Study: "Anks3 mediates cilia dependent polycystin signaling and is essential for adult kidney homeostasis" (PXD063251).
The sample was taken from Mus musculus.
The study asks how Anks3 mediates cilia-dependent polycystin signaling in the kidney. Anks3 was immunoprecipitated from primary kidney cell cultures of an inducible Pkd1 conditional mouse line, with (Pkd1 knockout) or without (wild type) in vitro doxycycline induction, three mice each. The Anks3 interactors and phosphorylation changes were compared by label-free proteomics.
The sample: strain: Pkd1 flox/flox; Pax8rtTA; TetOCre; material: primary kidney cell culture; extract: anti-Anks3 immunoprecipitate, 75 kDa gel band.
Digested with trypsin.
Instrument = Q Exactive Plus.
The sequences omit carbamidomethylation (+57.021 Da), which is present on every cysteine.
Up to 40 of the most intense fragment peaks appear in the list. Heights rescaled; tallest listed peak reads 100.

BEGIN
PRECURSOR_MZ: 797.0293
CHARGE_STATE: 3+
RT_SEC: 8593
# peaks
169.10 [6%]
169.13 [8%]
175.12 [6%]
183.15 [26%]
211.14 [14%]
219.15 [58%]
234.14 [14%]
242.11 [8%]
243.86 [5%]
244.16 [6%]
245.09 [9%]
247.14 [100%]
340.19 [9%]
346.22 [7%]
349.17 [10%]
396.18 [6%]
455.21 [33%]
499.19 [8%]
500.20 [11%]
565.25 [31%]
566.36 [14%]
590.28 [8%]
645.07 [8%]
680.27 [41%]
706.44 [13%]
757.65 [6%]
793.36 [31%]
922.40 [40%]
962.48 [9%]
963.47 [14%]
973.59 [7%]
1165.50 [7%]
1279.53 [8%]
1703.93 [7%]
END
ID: VFVPIEDYFNNEELDSEDSK
Reliability: 99%
Mods: none; Elemental formula: C106H153N23O40; Theoretical neutral mass: 2388.0645 Da; Precursor neutral mass: 2388.066 Da
Fragment ions: 234.14 y2 | 349.17 y3 | 565.25 y5 | 680.27 y6 | 793.36 y7 | 922.40 y8 | 1165.50 y10 | 1279.53 y11 | 247.14 b2 | 346.22 b3 | 963.47 b8 | 219.15 a2 | 183.15 int. PI-CO | 211.14 int. PI | 340.19 int. PIE | 455.21 int. PIED